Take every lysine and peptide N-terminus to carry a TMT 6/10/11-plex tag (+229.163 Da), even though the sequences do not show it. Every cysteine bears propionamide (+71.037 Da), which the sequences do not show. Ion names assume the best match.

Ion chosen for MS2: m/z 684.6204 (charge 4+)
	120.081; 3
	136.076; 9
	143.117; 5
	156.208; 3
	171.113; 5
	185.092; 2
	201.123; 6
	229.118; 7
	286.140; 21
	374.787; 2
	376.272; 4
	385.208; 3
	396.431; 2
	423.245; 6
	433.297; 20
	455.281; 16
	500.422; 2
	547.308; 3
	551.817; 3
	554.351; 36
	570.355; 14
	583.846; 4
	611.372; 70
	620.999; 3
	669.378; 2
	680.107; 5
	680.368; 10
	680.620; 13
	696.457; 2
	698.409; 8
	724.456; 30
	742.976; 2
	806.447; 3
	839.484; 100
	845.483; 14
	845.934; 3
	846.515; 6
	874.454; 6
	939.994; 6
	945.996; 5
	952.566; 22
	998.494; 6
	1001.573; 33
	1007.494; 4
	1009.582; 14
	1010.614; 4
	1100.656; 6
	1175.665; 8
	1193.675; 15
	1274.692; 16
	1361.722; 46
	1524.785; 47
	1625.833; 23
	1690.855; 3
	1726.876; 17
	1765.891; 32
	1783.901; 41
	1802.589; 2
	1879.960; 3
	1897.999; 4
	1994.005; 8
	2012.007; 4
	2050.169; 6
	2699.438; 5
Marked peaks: y1 = 376.272, y2 = 433.297, y3 = 570.355, y4 = 698.409, y5 = 845.483, y5++ = 423.245, y7 = 1001.573, y9 = 1274.692, y10 = 1361.722, y11 = 1524.785, y12 = 1625.833, y13 = 1726.876, y14 = 1783.901, y16 = 2012.007, b3 = 455.281, b4 = 554.351, b5 = 611.372, b6 = 724.456, b7 = 839.484, b8 = 952.566, b9 = 1009.582, y14-H2O = 1765.891, y15-NH3 = 1879.960, y15-H2O++ = 939.994, y16-H2O = 1994.005, b11-H2O = 1193.675, a6 = 696.457, prec-NH3++++ = 680.368, int(AV-CO) = 143.117, int(AV) = 171.113, int(ID-CO) = 201.123, int(ID) = 229.118, int(GID) = 286.140, int(VGID) = 385.208, immonium F = 120.081, immonium Y = 136.076, prec-NH3++++ isotope = 680.620
Possible identities:
- GPAVGIDLGTTYSCVGVFQHGK (0.99)
Mods: only the fixed ones; Calculated monoisotopic mass: 2734.4518 Da; Intensity explained: 87%; Bond coverage: 17 of 21; From protein: Heat shock cognate 71 kDa protein (Hspa8, P63017); Taxon: Mus musculus

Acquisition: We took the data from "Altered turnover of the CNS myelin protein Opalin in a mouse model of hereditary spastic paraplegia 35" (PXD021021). Sample origin: Mus musculus. The sample: material: brain myelin; mixed conditions: wild type and FA2H knockout at 6, 13 and 17 months. Digestion was done with trypsin. MS instrument: LTQ Orbitrap Velos. Fragment peaks have been charge-reduced to 1+ wherever their charge could be determined.